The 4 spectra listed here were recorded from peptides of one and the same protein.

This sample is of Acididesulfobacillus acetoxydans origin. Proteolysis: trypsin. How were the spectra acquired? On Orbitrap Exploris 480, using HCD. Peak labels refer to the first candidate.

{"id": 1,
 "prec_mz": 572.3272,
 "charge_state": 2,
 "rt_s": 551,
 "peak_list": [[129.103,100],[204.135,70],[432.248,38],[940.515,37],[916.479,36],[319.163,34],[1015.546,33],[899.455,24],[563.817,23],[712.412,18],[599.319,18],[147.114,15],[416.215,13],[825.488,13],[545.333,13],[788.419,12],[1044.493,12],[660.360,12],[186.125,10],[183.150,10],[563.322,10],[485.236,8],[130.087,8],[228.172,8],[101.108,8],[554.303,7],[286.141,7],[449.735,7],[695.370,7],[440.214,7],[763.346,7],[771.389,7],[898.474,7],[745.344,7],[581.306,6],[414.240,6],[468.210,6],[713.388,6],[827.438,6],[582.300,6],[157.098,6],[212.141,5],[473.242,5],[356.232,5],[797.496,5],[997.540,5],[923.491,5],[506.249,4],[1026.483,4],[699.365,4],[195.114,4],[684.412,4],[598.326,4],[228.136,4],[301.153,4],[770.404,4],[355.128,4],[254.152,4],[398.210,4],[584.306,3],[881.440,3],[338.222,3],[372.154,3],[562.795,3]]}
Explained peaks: 147.11 y1+ +K, 204.14 y2+ +G, 319.16 y3+ +D, 432.25 y4+ +I, 545.33 y5+ +I, 660.36 y6+ +D, 788.42 y7+ +Q, 916.48 y8+ +Q, 1015.55 y9+ +V, 228.17 b2+ +KV, 356.23 b3+ +Q, 599.32 b5+ +QD, 825.49 b7+ +II, 940.52 b8+ +D, 997.54 b9+ +G, 129.10 y1-H2O+, 130.09 y1-NH3+, 186.13 y2-H2O+, 301.15 y3-H2O+, 414.24 y4-H2O+, 770.40 y7-H2O+, 771.39 y7-NH3+, 898.47 y8-H2O+, 899.46 y8-NH3+, 449.74 y8-H2O++, 338.22 b3-H2O+, 581.31 b5-H2O+, 695.37 b6-NH3+, 923.49 b8-NH3+, 101.11 a1+, 797.50 a7+, 563.32 precursor-H2O++, 563.82 precursor-NH3++, 228.14 int VQ, 286.14 int IDG, 372.15 int QQD, 485.24 int QQDI
Peptide call: KVQQDIIDGK (99%)

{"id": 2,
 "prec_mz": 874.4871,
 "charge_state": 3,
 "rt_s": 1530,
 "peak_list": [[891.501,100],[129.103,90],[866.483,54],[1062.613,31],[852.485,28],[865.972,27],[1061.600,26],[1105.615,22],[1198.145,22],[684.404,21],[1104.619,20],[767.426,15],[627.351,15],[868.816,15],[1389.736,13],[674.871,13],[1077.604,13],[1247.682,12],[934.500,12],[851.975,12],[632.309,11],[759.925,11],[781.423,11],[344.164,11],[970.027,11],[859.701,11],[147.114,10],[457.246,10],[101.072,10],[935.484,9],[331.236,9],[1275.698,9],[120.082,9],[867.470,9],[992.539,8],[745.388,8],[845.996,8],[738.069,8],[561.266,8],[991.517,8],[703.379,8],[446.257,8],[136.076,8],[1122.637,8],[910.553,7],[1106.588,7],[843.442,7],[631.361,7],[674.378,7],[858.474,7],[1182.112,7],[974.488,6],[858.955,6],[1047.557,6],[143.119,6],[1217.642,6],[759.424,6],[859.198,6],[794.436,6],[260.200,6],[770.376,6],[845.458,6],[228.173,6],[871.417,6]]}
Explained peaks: 147.11 y1+ +K, 260.20 y2+ +I, 331.24 y3+ +A, 794.44 y7+, 891.50 y8+ +P, 446.26 y8++, 1061.60 y10+ +GI, 1389.74 y14+, 759.42 y15++ +K, 228.17 b2+ +KV, 684.40 b7+, 934.50 b9+ +SY, 991.52 b10+ +G, 1104.62 b11+ +L, 674.38 b13++ +KD, 865.97 b18++, 129.10 y1-H2O+, 974.49 b10-NH3+, 868.82 precursor-NH3+++, 561.27 int PYTAQ, 632.31 int PYTAQA, 101.07 Q immonium, 136.08 Y immonium, 1105.62 b11+ isotope
Peptide call: KVGGQTISYGLKDGGVGIPYTAQAIK (99%)

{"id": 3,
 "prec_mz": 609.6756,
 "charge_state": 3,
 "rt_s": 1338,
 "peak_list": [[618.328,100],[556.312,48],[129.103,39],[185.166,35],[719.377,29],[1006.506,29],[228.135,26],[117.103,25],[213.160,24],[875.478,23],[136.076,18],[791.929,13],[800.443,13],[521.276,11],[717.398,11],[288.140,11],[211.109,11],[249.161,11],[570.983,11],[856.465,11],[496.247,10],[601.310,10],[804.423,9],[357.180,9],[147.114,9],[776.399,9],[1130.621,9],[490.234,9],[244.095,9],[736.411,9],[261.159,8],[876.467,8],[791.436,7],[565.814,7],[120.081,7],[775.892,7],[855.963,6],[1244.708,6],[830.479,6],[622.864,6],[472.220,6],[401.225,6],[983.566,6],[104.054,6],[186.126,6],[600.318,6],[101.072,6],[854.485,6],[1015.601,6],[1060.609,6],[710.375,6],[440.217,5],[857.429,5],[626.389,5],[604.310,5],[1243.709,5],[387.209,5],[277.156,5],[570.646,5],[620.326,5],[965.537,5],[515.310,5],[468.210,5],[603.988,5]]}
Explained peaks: 147.11 y1+ +K, 261.16 y2+ +N, 521.28 y4+ +PY, 618.33 y5+ +P, 717.40 y6+ +V, 830.48 y7+ +I, 1015.60 y9+ +GK, 1130.62 y10+ +D, 565.81 y10++, 1243.71 y11+ +I, 736.41 y13++ +DI, 800.44 y14++ +Q, 228.14 b2+ +VQ, 129.10 y1-H2O+, 601.31 y5-NH3+, 791.44 y14-H2O++, 791.93 y14-NH3++, 855.96 y15-NH3++, 211.11 b2-NH3+, 603.99 precursor-NH3+++, 357.18 int QDI, 472.22 int PPYN, 101.07 Q immonium, 136.08 Y immonium, 856.47 y15-NH3++ isotope, 1244.71 y11+ isotope
Peptide call: VQQDIIDGKIVPPYNK (99%)
Apparently also in the isolation window: VIMGVYPPSAGK (2+), giving 213.16 b2+, 401.23 b4+, 556.31 y6+, 719.38 y7+, 1006.51 y10+

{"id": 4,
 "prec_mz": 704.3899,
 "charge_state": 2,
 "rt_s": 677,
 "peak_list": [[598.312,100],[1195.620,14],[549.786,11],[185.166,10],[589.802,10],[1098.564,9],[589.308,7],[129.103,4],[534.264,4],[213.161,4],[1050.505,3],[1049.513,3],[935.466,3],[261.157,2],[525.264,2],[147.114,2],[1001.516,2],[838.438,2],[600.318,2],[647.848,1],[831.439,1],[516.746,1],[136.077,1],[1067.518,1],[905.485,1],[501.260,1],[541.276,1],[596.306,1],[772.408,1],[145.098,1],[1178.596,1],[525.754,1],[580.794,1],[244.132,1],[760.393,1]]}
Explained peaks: 147.11 y1+ +K, 261.16 y2+ +N, 525.26 y4+ +TY, 596.31 y5+ +A, 1001.52 y8+ +YNK, 501.26 y8++, 1098.56 y9+ +P, 549.79 y9++, 1195.62 y10+ +P, 598.31 y10++, 647.85 y11++ +V, 213.16 b2+ +IV, 129.10 y1-H2O+, 244.13 y2-NH3+, 541.28 y9-NH3++, 1178.60 y10-NH3+, 589.31 y10-H2O++, 589.80 y10-NH3++, 185.17 a2+, 600.32 int PPYNK, 136.08 Y immonium
Peptide call: IVPPYNKATYNK (99%)

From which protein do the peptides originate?
Basic membrane protein (DEACI_0588, A0A8S0XX55).

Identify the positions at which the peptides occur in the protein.
KVGGQTISYGLKDGGVGIPYTAQAIK (291-316), KVQQDIIDGK (328-337), VQQDIIDGKIVPPYNK (329-344), IVPPYNKATYNK (338-349).

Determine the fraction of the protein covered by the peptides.
48/355 residues (14%).